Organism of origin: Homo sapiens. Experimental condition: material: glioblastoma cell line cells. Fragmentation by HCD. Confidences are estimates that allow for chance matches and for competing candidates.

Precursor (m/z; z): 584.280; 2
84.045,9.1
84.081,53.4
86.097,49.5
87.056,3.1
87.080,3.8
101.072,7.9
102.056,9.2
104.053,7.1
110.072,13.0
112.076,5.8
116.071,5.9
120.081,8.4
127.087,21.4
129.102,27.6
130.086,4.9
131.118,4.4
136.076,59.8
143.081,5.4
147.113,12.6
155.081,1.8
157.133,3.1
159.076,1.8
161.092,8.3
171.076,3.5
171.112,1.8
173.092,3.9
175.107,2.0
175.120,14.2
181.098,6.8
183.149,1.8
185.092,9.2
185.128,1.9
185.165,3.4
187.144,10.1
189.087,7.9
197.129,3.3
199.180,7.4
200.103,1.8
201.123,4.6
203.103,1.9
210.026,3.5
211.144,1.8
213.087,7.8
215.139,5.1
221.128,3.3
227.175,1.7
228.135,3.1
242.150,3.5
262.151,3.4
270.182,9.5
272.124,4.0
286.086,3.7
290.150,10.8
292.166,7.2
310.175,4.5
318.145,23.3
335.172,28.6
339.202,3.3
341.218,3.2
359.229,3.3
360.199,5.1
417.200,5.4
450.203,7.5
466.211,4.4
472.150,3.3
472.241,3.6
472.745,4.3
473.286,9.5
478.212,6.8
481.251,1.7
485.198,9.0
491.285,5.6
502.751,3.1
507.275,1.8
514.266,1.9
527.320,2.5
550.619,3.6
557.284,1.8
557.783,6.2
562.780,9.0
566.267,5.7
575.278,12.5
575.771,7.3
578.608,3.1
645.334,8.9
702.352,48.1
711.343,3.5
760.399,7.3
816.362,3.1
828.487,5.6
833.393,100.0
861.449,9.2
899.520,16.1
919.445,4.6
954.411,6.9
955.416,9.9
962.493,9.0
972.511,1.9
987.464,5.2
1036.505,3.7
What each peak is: 175.120 [y1 +R] | 360.199 [y3 +AN] | 473.286 [y4 +I] | 645.334 [y6 +GD] | 702.352 [y7 +G] | 833.393 [y8 +M] | 417.200 [y8 2+] | 481.251 [y9 2+ +K] | 335.172 [b2 +(+43.01)-YK] | 466.211 [b3 +M] | 816.362 [y8-NH3] | 472.241 [y9-H2O 2+] | 318.145 [b2-NH3] | 575.278 [prec-H2O 2+] | 575.771 [prec-NH3 2+] | 157.133 [int IA-CO] | 185.128 [int IA] | 84.081 [K-NH3 immonium] | 86.097 [L/I immonium] | 87.056 [N immonium] | 104.053 [M immonium] | 136.076 [Y immonium] | 472.745 [y9-H2O 2+ isotope]
Ranking: {"(+43.01)-YKMGGDIANR": 0.90}
Mods: carbamylation on the N-terminus | Calculated monoisotopic mass: 1166.5502 Da | Explained intensity: 50% | Backbone bonds with an ion: 7 of 9 | Protein match: Proliferation-associated protein 2G4 (PA2G4, Q9UQ80)